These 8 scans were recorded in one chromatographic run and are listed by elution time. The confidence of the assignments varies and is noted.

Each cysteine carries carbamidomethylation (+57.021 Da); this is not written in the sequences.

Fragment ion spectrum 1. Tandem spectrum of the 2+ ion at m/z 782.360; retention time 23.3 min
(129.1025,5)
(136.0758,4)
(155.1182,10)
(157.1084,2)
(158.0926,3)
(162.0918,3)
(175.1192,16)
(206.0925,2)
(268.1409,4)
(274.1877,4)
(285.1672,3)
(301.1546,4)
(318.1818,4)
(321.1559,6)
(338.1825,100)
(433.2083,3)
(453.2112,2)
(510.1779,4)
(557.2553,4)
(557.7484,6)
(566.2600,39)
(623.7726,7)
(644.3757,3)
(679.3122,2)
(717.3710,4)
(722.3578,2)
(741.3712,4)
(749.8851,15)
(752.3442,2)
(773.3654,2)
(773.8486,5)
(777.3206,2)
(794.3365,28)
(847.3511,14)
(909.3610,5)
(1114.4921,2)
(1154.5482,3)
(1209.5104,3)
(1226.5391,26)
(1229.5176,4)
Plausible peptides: {"[+26.0157]-YKDQRPCHDYR": "75%"}
Matched peaks:
(129.1025,5) <n/a>
(136.0758,4) <Y immonium>
(155.1182,10) <n/a>
(157.1084,2) <y1-H2O>
(158.0926,3) <y1-NH3>
(162.0918,3) <a1>
(175.1192,16) <y1>
(206.0925,2) <n/a>
(268.1409,4) <n/a>
(274.1877,4) <n/a>
(285.1672,3) <QR internal>
(301.1546,4) <b2-NH3>
(318.1818,4) <b2>
(321.1559,6) <y2-NH3>
(338.1825,100) <y2>
(433.2083,3) <b3>
(453.2112,2) <y3>
(510.1779,4) <PCHD internal>
(557.2553,4) <y8-H2O^2+>
(557.7484,6) <y8-NH3^2+>
(566.2600,39) <y8^2+>
(623.7726,7) <y9^2+>
(644.3757,3) <n/a>
(679.3122,2) <y10-NH3^2+>
(717.3710,4) <b5>
(722.3578,2) <n/a>
(741.3712,4) <n/a>
(749.8851,15) <n/a>
(752.3442,2) <n/a>
(773.3654,2) <n/a>
(773.8486,5) <precursor-NH3^2+>
(777.3206,2) <n/a>
(794.3365,28) <n/a>
(847.3511,14) <y6>
(909.3610,5) <n/a>
(1114.4921,2) <y8-NH3>
(1154.5482,3) <n/a>
(1209.5104,3) <b9-NH3>
(1226.5391,26) <b9>
(1229.5176,4) <y9-NH3>

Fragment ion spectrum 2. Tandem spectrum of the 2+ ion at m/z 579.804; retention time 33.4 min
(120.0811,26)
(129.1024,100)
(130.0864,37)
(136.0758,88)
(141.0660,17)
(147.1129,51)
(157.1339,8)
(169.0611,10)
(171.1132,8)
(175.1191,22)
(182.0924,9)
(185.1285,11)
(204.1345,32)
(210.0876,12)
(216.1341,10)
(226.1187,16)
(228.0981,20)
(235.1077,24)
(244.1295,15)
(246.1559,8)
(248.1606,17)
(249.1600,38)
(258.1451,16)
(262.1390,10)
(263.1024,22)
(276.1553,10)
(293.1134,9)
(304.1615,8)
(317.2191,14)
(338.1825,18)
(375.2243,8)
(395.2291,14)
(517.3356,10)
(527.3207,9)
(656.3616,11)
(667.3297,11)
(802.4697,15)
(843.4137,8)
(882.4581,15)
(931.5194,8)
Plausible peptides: {"YISKYELN[+0.9840]K": "99%"}
Order not shown by the fragments: Y1-I2, S3-K4, Y5-E6
Matched peaks:
(120.0811,26) <n/a>
(129.1024,100) <y1-H2O>
(130.0864,37) <y1-NH3>
(136.0758,88) <Y immonium>
(141.0660,17) <n/a>
(147.1129,51) <y1>
(157.1339,8) <n/a>
(169.0611,10) <n/a>
(171.1132,8) <n/a>
(175.1191,22) <n/a>
(182.0924,9) <n/a>
(185.1285,11) <n/a>
(204.1345,32) <n/a>
(210.0876,12) <n/a>
(216.1341,10) <n/a>
(226.1187,16) <n/a>
(228.0981,20) <n/a>
(235.1077,24) <n/a>
(244.1295,15) <y2-H2O>
(246.1559,8) <n/a>
(248.1606,17) <n/a>
(249.1600,38) <a2>
(258.1451,16) <n/a>
(262.1390,10) <y2>
(263.1024,22) <n/a>
(276.1553,10) <n/a>
(293.1134,9) <n/a>
(304.1615,8) <n/a>
(317.2191,14) <n/a>
(338.1825,18) <n/a>
(375.2243,8) <y3>
(395.2291,14) <n/a>
(517.3356,10) <n/a>
(527.3207,9) <n/a>
(656.3616,11) <n/a>
(667.3297,11) <y5>
(802.4697,15) <n/a>
(843.4137,8) <n/a>
(882.4581,15) <y7>
(931.5194,8) <n/a>

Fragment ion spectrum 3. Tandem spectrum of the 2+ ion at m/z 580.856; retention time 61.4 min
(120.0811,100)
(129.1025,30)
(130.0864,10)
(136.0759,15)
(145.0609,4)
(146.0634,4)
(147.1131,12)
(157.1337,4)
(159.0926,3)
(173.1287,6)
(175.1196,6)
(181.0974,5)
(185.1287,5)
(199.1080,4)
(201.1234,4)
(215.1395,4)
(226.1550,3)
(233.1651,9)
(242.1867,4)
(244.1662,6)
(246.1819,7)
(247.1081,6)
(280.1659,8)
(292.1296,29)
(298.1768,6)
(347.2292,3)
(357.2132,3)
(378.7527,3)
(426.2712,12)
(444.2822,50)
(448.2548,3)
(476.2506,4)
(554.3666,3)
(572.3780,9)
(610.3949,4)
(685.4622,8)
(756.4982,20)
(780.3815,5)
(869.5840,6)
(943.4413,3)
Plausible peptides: {"SGFIALKPTVK": "99%"}
Order not shown by the fragments: S1-G2
Matched peaks:
(120.0811,100) <F immonium>
(129.1025,30) <y1-H2O>
(130.0864,10) <y1-NH3>
(136.0759,15) <n/a>
(145.0609,4) <b2>
(146.0634,4) <n/a>
(147.1131,12) <y1>
(157.1337,4) <IA-CO internal>
(159.0926,3) <n/a>
(173.1287,6) <TV-CO internal>
(175.1196,6) <n/a>
(181.0974,5) <PT-H2O internal>
(185.1287,5) <IA internal>
(199.1080,4) <PT internal>
(201.1234,4) <TV internal>
(215.1395,4) <n/a>
(226.1550,3) <KP internal>
(233.1651,9) <n/a>
(242.1867,4) <LK internal>
(244.1662,6) <n/a>
(246.1819,7) <y2>
(247.1081,6) <n/a>
(280.1659,8) <PTV-H2O internal>
(292.1296,29) <b3>
(298.1768,6) <PTV internal>
(347.2292,3) <y3>
(357.2132,3) <n/a>
(378.7527,3) <y7^2+>
(426.2712,12) <y4-H2O>
(444.2822,50) <y4>
(448.2548,3) <a5>
(476.2506,4) <b5>
(554.3666,3) <y5-H2O>
(572.3780,9) <y5>
(610.3949,4) <n/a>
(685.4622,8) <y6>
(756.4982,20) <y7>
(780.3815,5) <n/a>
(869.5840,6) <y8>
(943.4413,3) <n/a>

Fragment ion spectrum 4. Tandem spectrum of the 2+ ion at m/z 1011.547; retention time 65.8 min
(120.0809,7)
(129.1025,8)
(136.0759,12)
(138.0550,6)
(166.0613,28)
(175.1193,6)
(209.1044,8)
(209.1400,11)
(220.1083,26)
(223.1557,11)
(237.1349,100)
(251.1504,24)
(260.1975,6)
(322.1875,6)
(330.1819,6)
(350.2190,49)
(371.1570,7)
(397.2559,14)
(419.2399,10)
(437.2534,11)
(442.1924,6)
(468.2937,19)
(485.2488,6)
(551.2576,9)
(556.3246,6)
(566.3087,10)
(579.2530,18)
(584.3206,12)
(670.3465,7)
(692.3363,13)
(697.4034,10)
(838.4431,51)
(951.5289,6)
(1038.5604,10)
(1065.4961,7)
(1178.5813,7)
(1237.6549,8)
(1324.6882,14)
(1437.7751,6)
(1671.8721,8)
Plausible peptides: {"VHLSFLSAQSLPASDAHLK at M+1": "99%"}
Order not shown by the fragments: V1-H2, A8-Q9, P12-A13, S14-D15, L18-K19
Matched peaks:
(120.0809,7) <F immonium>
(129.1025,8) <y1-H2O>
(136.0759,12) <n/a>
(138.0550,6) <n/a>
(166.0613,28) <n/a>
(175.1193,6) <n/a>
(209.1044,8) <AH internal>
(209.1400,11) <a2>
(220.1083,26) <n/a>
(223.1557,11) <HL-CO internal>
(237.1349,100) <b2>
(251.1504,24) <HL internal>
(260.1975,6) <y2>
(322.1875,6) <AHL internal>
(330.1819,6) <n/a>
(350.2190,49) <b3>
(371.1570,7) <PASD internal>
(397.2559,14) <y3>
(419.2399,10) <b4-H2O>
(437.2534,11) <b4>
(442.1924,6) <PASDA internal>
(468.2937,19) <y4>
(485.2488,6) <HLSF internal>
(551.2576,9) <n/a>
(556.3246,6) <a5>
(566.3087,10) <b5-H2O>
(579.2530,18) <PASDAH internal>
(584.3206,12) <b5>
(670.3465,7) <y6>
(692.3363,13) <n/a>
(697.4034,10) <b6>
(838.4431,51) <y8>
(951.5289,6) <y9>
(1038.5604,10) <y10>
(1065.4961,7) <n/a>
(1178.5813,7) <n/a>
(1237.6549,8) <y12>
(1324.6882,14) <y13>
(1437.7751,6) <y14>
(1671.8721,8) <y16>

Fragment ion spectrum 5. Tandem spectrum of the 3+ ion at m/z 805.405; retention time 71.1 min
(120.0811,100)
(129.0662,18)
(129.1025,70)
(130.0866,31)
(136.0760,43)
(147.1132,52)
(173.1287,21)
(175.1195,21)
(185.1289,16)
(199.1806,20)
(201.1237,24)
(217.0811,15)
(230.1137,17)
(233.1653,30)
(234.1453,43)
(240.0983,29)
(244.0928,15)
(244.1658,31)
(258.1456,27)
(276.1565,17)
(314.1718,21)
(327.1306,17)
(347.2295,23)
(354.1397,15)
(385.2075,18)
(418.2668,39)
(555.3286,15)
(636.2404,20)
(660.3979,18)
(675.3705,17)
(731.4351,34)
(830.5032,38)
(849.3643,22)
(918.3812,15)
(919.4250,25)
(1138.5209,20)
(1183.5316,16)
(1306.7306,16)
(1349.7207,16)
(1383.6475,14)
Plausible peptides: {"QQNPHGGFSSTQDTVVALQ[+0.9840]ALSK": "90%"}
Order not shown by the fragments: Q1-V15, L18-Q19
Matched peaks:
(120.0811,100) <F immonium>
(129.0662,18) <n/a>
(129.1025,70) <y1-H2O>
(130.0866,31) <y1-NH3>
(136.0760,43) <n/a>
(147.1132,52) <y1>
(173.1287,21) <n/a>
(175.1195,21) <n/a>
(185.1289,16) <AL internal>
(199.1806,20) <n/a>
(201.1237,24) <y4-NH3^2+>
(217.0811,15) <DT internal>
(230.1137,17) <TQ internal>
(233.1653,30) <n/a>
(234.1453,43) <y2>
(240.0983,29) <b2-NH3>
(244.0928,15) <QD internal>
(244.1658,31) <n/a>
(258.1456,27) <n/a>
(276.1565,17) <n/a>
(314.1718,21) <ALQ[+0.9840] internal>
(327.1306,17) <n/a>
(347.2295,23) <y3>
(354.1397,15) <b3-NH3>
(385.2075,18) <ALQ[+0.9840]A internal>
(418.2668,39) <y4>
(555.3286,15) <n/a>
(636.2404,20) <n/a>
(660.3979,18) <y6>
(675.3705,17) <n/a>
(731.4351,34) <y7>
(830.5032,38) <y8>
(849.3643,22) <b8-NH3>
(918.3812,15) <n/a>
(919.4250,25) <n/a>
(1138.5209,20) <n/a>
(1183.5316,16) <n/a>
(1306.7306,16) <n/a>
(1349.7207,16) <n/a>
(1383.6475,14) <n/a>

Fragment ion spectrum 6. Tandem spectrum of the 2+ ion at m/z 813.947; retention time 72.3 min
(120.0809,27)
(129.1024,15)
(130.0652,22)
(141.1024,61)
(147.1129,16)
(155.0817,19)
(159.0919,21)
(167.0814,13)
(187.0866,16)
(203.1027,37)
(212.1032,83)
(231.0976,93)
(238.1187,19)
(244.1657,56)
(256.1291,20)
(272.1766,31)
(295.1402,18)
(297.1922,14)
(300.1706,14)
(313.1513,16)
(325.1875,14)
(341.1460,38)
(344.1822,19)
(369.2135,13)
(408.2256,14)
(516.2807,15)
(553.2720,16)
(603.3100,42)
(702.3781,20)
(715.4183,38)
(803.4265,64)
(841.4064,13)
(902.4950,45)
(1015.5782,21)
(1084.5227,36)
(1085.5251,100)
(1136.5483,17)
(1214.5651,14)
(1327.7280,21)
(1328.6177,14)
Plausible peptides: {"LWGPGTLVTVSSGQPK": "99%"}
Order not shown by the fragments: L1-W2, G3-T6, S12-Q14
Matched peaks:
(120.0809,27) <n/a>
(129.1024,15) <y1-H2O>
(130.0652,22) <n/a>
(141.1024,61) <n/a>
(147.1129,16) <y1>
(155.0817,19) <n/a>
(159.0919,21) <W immonium>
(167.0814,13) <n/a>
(187.0866,16) <n/a>
(203.1027,37) <n/a>
(212.1032,83) <GPG internal>
(231.0976,93) <n/a>
(238.1187,19) <PGT-H2O internal>
(244.1657,56) <y2>
(256.1291,20) <PGT internal>
(272.1766,31) <a2>
(295.1402,18) <n/a>
(297.1922,14) <n/a>
(300.1706,14) <b2>
(313.1513,16) <GPGT internal>
(325.1875,14) <n/a>
(341.1460,38) <n/a>
(344.1822,19) <n/a>
(369.2135,13) <PGTL internal>
(408.2256,14) <n/a>
(516.2807,15) <y5>
(553.2720,16) <n/a>
(603.3100,42) <y6>
(702.3781,20) <y7>
(715.4183,38) <n/a>
(803.4265,64) <y8>
(841.4064,13) <n/a>
(902.4950,45) <y9>
(1015.5782,21) <y10>
(1084.5227,36) <n/a>
(1085.5251,100) <n/a>
(1136.5483,17) <n/a>
(1214.5651,14) <n/a>
(1327.7280,21) <y14>
(1328.6177,14) <n/a>

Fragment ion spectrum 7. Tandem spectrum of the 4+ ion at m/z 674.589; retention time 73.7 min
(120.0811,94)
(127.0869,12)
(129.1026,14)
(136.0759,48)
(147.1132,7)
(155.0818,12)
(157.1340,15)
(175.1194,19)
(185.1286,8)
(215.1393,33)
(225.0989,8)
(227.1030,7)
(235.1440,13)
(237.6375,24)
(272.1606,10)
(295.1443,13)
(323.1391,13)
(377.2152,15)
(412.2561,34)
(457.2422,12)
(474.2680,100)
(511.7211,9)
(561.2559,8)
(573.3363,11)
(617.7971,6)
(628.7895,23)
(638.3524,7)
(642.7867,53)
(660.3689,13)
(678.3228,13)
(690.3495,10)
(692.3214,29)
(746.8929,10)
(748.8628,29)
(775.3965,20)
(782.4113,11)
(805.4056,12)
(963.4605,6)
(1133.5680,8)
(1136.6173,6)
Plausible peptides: {"YVSHFETEGPHVLLYFDSVPTTR at M+1": "90%"}
Order not shown by the fragments: Y1-H11, Y15-F16
Matched peaks:
(120.0811,94) <F immonium>
(127.0869,12) <GP-CO internal>
(129.1026,14) <n/a>
(136.0759,48) <Y immonium>
(147.1132,7) <n/a>
(155.0818,12) <GP internal>
(157.1340,15) <n/a>
(175.1194,19) <y1>
(185.1286,8) <n/a>
(215.1393,33) <n/a>
(225.0989,8) <SH internal>
(227.1030,7) <n/a>
(235.1440,13) <a2>
(237.6375,24) <y4^2+>
(272.1606,10) <n/a>
(295.1443,13) <n/a>
(323.1391,13) <n/a>
(377.2152,15) <y3>
(412.2561,34) <n/a>
(457.2422,12) <y4-NH3>
(474.2680,100) <y4>
(511.7211,9) <n/a>
(561.2559,8) <n/a>
(573.3363,11) <y5>
(617.7971,6) <n/a>
(628.7895,23) <n/a>
(638.3524,7) <n/a>
(642.7867,53) <b11^2+>
(660.3689,13) <y6>
(678.3228,13) <n/a>
(690.3495,10) <n/a>
(692.3214,29) <b12^2+>
(746.8929,10) <n/a>
(748.8628,29) <b13^2+>
(775.3965,20) <y7>
(782.4113,11) <n/a>
(805.4056,12) <b14^2+>
(963.4605,6) <n/a>
(1133.5680,8) <n/a>
(1136.6173,6) <n/a>

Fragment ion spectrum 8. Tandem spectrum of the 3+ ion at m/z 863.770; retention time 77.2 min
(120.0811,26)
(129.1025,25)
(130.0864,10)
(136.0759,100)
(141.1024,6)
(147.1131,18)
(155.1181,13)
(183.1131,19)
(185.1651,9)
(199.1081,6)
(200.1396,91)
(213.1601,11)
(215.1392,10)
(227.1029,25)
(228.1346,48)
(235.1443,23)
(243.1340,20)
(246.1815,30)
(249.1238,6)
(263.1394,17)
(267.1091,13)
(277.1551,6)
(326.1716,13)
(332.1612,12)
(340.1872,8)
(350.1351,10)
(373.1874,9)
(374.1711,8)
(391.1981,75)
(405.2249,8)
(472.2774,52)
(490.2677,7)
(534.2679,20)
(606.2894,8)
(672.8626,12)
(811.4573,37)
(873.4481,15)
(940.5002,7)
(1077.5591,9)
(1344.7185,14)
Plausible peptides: {"NLYVLEFSDYPGIHEPLEPEVK at M+1": "90%"}
Order not shown by the fragments: N1-L2, L5-Y10, P11-I13, P16-E18, P19-E20
Matched peaks:
(120.0811,26) <F immonium>
(129.1025,25) <y1-H2O>
(130.0864,10) <y1-NH3>
(136.0759,100) <Y immonium>
(141.1024,6) <n/a>
(147.1131,18) <y1>
(155.1181,13) <n/a>
(183.1131,19) <n/a>
(185.1651,9) <VL-CO internal>
(199.1081,6) <EP-CO internal>
(200.1396,91) <a2>
(213.1601,11) <VL internal>
(215.1392,10) <LE-CO internal>
(227.1029,25) <EP internal>
(228.1346,48) <b2>
(235.1443,23) <YV-CO internal>
(243.1340,20) <LE internal>
(246.1815,30) <y2>
(249.1238,6) <n/a>
(263.1394,17) <YV internal>
(267.1091,13) <HE internal>
(277.1551,6) <LY internal>
(326.1716,13) <PEV internal>
(332.1612,12) <n/a>
(340.1872,8) <EPL internal>
(350.1351,10) <FSD internal>
(373.1874,9) <b3-H2O>
(374.1711,8) <b3-NH3>
(391.1981,75) <b3>
(405.2249,8) <PGIH internal>
(472.2774,52) <y4>
(490.2677,7) <b4>
(534.2679,20) <PGIHE internal>
(606.2894,8) <n/a>
(672.8626,12) <y12^2+>
(811.4573,37) <y7>
(873.4481,15) <n/a>
(940.5002,7) <y8>
(1077.5591,9) <y9>
(1344.7185,14) <y12>

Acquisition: Peptides were produced with trypsin as the protease. Peptides were fragmented with HCD and the spectra were recorded on Q Exactive.